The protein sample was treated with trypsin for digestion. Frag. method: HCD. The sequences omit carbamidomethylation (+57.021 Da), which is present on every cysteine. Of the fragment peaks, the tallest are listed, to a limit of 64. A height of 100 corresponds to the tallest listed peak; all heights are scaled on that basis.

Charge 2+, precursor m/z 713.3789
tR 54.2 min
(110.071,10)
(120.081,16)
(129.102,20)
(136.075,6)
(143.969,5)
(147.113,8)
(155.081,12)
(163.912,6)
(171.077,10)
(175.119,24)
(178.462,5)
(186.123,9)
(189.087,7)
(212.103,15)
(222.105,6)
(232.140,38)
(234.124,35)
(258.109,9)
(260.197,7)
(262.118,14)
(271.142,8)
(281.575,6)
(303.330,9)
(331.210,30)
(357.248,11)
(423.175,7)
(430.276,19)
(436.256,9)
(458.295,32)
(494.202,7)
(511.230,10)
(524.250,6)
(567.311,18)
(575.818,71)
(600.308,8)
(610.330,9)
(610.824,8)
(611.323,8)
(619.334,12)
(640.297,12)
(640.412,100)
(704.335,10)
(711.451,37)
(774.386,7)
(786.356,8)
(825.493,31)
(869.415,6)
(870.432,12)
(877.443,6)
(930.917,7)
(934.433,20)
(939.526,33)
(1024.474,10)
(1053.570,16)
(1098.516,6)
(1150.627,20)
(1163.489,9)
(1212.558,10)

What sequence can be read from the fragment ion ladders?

The precursor has m/z 713.3789 and charge 2+, which gives a neutral mass of 1424.743 Da.

Start at 19.018 (water plus a proton) and follow the y series from the C-terminus:
y1 175.119: +156.101 = R
y2 232.140: +57.021 = G
y3 331.210: +99.070 = V
y4 430.276: +99.066 = V
y6 640.412: +210.136 = maybe L/I + P; order not shown
y7 711.451: +71.039 = A
y8 825.493: +114.042 = N
y10 1053.570: +228.077 = maybe M + P, or N + N; order not shown
y11 1150.627: +97.057 = P
From the final y ion to the full peptide (MH+): 275.12 = maybe F + Q, or K + M(+15.99); order not shown

Putting the steps together: (275.12 Da)P(228.077 Da)NA(210.136 Da)VVGR. This is not a full sequence.

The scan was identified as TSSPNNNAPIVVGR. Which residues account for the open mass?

- TSS: calculated 275.112, observed 275.12
- NN: calculated 228.086, observed 228.077
- PI: calculated 210.137, observed 210.136
Its calculated mass is 1424.737 Da, and the precursor gives 1424.743.

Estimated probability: 99%
Assignments:
171.077,b2-H2O
175.119,y1
189.087,b2
212.103,int(PN)
232.140,y2
258.109,b3-H2O
331.210,y3
430.276,y4
567.311,y11-NH3²⁺
575.818,y11²⁺
610.330,y12-H2O²⁺
610.824,y12-NH3²⁺
611.323,y12-NH3²⁺ isotope
619.334,y12²⁺
640.412,y6
711.451,y7
825.493,y8
1053.570,y10
1150.627,y11